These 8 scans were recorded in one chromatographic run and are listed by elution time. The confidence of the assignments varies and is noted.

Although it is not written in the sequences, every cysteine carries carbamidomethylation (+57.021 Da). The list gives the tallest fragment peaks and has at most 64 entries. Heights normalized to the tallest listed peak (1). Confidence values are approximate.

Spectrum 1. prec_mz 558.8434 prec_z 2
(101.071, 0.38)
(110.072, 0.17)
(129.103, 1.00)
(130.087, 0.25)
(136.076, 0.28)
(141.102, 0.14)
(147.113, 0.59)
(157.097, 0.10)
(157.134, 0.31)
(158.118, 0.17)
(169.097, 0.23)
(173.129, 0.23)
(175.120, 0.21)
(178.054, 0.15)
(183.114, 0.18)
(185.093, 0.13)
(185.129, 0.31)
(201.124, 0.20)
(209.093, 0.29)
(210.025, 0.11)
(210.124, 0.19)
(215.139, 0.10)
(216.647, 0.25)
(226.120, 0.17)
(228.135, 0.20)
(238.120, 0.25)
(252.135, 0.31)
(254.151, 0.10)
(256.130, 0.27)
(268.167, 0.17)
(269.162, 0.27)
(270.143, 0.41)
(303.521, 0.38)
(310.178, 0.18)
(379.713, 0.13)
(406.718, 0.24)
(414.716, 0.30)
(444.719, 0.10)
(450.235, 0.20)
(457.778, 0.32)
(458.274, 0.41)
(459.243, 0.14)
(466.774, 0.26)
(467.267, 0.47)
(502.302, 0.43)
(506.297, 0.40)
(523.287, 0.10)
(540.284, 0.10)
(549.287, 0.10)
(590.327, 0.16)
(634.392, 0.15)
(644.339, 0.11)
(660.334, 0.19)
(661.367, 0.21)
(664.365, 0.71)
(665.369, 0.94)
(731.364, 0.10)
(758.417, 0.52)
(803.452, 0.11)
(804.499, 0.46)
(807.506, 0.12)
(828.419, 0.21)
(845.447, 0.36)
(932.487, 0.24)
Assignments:
ion	m/z
immonium Q	101.07
y1-H2O	129.10
y1-NH3	130.09
immonium Y	136.08
y1	147.11
a2	157.13
b2	185.13
y2	310.18
y8-NH3(2+)	458.27
y9(2+)	502.30
y4	506.30
y5	634.39
y7	804.50
b8	807.51
Proposed sequence: LAQGLKPVYK, 99%
Mods: none; Precursor mass error: +1.8 ppm

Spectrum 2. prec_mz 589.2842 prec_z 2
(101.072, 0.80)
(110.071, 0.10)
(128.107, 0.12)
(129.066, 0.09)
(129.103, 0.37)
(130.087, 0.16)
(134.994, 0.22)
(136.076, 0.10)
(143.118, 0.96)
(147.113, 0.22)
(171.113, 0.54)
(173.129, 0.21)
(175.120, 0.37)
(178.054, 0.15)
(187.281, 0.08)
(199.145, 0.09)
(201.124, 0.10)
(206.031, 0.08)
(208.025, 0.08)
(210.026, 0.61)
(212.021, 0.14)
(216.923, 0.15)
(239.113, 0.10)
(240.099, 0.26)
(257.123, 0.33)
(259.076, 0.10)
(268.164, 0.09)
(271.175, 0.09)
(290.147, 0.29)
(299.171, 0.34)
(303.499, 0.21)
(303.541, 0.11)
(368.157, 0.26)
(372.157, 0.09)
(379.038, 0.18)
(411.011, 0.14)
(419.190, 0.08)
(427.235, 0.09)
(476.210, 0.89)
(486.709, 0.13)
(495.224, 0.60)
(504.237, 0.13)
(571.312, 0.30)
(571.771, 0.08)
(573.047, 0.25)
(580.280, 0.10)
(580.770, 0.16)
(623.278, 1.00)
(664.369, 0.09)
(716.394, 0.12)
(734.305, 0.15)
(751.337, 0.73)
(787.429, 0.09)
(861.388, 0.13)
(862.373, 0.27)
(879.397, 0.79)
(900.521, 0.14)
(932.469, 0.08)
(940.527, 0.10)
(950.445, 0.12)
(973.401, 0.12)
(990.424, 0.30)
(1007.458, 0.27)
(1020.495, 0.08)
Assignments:
ion	m/z
immonium Q	101.07
a2	143.12
b2	171.11
y1	175.12
internal QQ	257.12
a3	271.18
y2	290.15
b3	299.17
y3	419.19
b4	427.24
y4	476.21
y8-H2O(2+)	495.22
y8(2+)	504.24
precursor-H2O(2+)	580.28
precursor-NH3(2+)	580.77
y5	623.28
y6-NH3	734.31
y6	751.34
y7-H2O	861.39
y7-NH3	862.37
y7	879.40
y8-NH3	990.42
y8	1007.46
Proposed sequence: GLQQQFGEDR, 99%
Mods: none; Precursor mass error: +1.3 ppm

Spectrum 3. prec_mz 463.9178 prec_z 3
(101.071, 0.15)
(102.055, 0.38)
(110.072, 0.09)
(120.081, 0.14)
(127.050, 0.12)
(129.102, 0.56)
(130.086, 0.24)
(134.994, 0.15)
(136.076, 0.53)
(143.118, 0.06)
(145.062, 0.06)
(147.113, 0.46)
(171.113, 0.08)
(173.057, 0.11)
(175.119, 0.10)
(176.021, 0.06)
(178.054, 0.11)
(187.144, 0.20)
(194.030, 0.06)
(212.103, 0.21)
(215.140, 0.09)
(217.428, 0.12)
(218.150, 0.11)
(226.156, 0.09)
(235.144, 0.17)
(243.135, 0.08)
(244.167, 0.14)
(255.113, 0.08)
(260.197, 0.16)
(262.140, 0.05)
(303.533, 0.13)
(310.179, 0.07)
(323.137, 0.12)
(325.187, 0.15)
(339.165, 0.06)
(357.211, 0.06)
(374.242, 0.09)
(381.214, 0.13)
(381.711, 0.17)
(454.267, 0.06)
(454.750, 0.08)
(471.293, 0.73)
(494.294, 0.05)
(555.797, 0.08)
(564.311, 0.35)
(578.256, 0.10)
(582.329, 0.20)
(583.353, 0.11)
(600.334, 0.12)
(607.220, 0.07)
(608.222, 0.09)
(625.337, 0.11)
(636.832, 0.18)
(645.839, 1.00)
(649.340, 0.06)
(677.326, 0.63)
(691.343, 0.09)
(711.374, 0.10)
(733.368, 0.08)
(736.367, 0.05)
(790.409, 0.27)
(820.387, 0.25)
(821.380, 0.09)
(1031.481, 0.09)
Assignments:
ion	m/z
immonium E	102.06
y1-H2O	129.10
y1-NH3	130.09
immonium Y	136.08
y1	147.11
internal PN	212.10
internal EI-CO	215.14
a2	235.14
internal EI	243.14
y2	260.20
internal PNL	325.19
b5(2+)	339.17
y6(2+)	357.21
y3	374.24
y4-NH3	454.27
y4	471.29
y9-NH3(2+)	555.80
y9(2+)	564.31
internal YREE	578.26
y5-H2O	582.33
y5	600.33
y10-H2O(2+)	636.83
y10(2+)	645.84
b5	677.33
b6	790.41
Proposed sequence: VYREEIEPNLK, 99%
Mods: none; Precursor mass error: +1.1 ppm

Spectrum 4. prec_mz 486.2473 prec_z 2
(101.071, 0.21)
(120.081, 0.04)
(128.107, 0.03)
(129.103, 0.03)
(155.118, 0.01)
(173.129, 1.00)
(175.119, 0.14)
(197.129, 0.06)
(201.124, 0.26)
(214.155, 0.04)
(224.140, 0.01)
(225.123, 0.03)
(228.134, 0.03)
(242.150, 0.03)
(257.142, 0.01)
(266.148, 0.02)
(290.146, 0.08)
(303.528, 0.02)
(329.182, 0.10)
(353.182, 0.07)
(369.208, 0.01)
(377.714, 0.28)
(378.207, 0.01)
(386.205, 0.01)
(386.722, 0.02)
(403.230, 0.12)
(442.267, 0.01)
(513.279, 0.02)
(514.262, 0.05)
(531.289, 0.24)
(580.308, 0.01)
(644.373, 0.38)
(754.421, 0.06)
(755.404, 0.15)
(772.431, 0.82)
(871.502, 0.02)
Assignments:
ion	m/z
immonium F	120.08
y1-H2O	129.10
Proposed sequence: FNEFISSK, 60%; alternatively another sequence or form, 40%

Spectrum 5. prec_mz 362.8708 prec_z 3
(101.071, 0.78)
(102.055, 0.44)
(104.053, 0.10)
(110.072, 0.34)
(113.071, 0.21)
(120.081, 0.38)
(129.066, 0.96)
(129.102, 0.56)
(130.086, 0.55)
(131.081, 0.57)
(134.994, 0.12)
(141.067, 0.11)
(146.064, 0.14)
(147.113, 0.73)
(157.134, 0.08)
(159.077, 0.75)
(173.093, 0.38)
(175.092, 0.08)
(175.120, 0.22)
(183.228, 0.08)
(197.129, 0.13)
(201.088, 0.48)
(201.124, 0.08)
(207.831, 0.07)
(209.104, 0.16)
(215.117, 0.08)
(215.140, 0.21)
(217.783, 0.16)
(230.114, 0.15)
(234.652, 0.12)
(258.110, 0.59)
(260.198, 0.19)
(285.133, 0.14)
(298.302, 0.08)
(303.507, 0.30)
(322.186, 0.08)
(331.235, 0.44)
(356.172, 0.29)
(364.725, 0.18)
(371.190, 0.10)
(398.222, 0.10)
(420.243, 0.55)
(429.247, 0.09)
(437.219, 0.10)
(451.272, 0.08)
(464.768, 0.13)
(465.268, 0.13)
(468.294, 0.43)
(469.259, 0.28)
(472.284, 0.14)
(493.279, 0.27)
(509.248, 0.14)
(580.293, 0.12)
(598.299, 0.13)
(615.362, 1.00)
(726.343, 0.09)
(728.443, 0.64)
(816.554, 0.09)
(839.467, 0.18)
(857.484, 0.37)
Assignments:
ion	m/z
a2	101.07
immonium E	102.06
immonium H	110.07
immonium F	120.08
b2	129.07
y1-H2O	129.10
y1-NH3	130.09
internal GT-CO	131.08
internal GT-H2O	141.07
y1	147.11
internal GT	159.08
internal HA	209.10
b3	230.11
y4(2+)	234.65
y2	260.20
internal FH	285.13
internal HAL	322.19
y3	331.24
internal FHA	356.17
y6(2+)	364.73
internal IFH	398.22
y7-H2O(2+)	420.24
y7(2+)	429.25
y4-NH3	451.27
y4	468.29
internal IFHA	469.26
y5	615.36
y6	728.44
y7	857.48
Proposed sequence: AGTEIFHALK, 99%
Mods: none; Precursor mass error: +3.3 ppm

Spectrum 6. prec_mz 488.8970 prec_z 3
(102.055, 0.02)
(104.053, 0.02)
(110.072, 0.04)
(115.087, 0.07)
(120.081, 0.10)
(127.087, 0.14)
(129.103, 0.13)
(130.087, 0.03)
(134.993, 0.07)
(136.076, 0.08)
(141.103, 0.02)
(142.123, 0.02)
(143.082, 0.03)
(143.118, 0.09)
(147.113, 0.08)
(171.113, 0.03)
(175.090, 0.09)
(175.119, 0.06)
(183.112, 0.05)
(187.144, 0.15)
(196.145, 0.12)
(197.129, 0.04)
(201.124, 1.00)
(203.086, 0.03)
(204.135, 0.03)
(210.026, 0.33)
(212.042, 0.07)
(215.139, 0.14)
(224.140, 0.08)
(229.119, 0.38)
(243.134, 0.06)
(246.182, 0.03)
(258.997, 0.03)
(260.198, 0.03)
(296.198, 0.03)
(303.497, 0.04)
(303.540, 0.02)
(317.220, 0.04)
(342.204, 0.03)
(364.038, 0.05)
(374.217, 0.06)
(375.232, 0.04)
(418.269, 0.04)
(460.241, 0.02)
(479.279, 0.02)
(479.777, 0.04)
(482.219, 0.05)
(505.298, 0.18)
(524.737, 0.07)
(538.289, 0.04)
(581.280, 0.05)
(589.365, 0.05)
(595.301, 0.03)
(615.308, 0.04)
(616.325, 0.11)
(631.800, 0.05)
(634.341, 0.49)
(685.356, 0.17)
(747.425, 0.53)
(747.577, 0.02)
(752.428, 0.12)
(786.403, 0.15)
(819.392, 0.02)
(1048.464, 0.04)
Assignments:
ion	m/z
immonium M	104.05
immonium H	110.07
immonium F	120.08
a2	175.09
y1	175.12
b2	203.09
y3	482.22
y8(2+)	524.74
y9(2+)	581.28
y4	595.30
y10(2+)	631.80
y6	819.39
y8	1048.46
Proposed sequence: AMTLNDSHIFCR, 90%
Mods: only the fixed ones; Precursor mass error: +2.9 ppm
Probable co-eluting peptide: DLIESTGLK, charge 2, m/z 488.27; its peaks: y1 147.11, b2 229.12, y2 260.20, y3 317.22, b3 342.20, y4 418.27, y5 505.30, y6 634.34, y7 747.43

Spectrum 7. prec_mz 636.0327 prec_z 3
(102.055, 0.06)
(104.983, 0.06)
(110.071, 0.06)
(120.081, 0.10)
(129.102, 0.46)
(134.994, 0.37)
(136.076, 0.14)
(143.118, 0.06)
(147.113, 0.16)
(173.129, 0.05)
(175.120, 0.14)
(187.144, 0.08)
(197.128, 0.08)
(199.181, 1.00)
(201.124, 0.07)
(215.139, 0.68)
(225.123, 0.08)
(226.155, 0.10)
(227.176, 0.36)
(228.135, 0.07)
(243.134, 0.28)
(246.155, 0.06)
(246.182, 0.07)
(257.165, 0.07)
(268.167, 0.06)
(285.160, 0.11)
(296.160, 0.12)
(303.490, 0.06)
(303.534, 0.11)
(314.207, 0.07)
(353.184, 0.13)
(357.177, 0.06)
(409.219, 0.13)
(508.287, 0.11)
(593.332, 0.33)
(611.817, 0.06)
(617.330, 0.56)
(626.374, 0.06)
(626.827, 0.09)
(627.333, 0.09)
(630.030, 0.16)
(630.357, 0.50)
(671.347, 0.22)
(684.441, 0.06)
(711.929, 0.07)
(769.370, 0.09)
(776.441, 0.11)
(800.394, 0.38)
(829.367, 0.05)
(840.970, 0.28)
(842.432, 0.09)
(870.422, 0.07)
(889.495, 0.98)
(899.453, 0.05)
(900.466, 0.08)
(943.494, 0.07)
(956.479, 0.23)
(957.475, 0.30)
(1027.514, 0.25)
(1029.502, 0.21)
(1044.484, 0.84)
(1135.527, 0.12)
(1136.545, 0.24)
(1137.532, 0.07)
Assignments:
ion	m/z
immonium E	102.06
y1	175.12
b2	226.16
y16(3+)	593.33
b11(2+)	611.82
precursor-H2O(3+)	630.03
precursor-NH3(3+)	630.36
y6	684.44
y13(2+)	711.93
y14(2+)	776.44
y15(2+)	840.97
y16(2+)	889.50
Proposed sequence: KPEEIRPISGDVSLLPR, 90%
Mods: none; Precursor mass error: +4.1 ppm

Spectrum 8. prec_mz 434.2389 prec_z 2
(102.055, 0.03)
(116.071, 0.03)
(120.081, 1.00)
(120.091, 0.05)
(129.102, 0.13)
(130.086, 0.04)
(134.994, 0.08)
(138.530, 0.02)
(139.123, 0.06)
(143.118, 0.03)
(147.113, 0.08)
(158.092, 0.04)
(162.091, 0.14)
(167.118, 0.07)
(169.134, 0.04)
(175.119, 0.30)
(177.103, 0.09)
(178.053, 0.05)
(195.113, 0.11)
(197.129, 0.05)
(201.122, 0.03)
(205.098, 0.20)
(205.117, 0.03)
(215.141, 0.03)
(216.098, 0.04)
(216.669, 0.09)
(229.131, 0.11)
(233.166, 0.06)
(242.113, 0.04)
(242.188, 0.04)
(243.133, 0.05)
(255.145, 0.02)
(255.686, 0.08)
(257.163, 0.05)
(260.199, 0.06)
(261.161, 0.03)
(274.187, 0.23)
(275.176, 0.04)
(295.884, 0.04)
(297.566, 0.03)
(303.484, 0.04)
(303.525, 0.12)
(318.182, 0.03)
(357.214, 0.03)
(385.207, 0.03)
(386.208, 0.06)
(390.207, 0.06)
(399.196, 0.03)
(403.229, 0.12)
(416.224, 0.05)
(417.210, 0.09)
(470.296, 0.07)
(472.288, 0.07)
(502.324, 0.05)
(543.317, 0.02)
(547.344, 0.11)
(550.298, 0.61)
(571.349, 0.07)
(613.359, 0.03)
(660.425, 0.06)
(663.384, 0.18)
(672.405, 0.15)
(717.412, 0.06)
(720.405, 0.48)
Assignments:
ion	m/z
immonium E	102.06
immonium F	120.08
y1-NH3	158.09
y1	175.12
a2	177.10
b2	205.10
internal IF-CO	233.17
y2-NH3	257.16
internal IF	261.16
y2	274.19
b3	318.18
y3-NH3	386.21
y3	403.23
y4	550.30
y5	663.38
y6	720.41
Proposed sequence: FGIFEVR, 99%
Mods: none; Precursor mass error: -2.1 ppm

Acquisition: Taxon: Cohnella sp. For digestion, trypsin was used. Mass spectrometer Q Exactive HF, fragmentation HCD.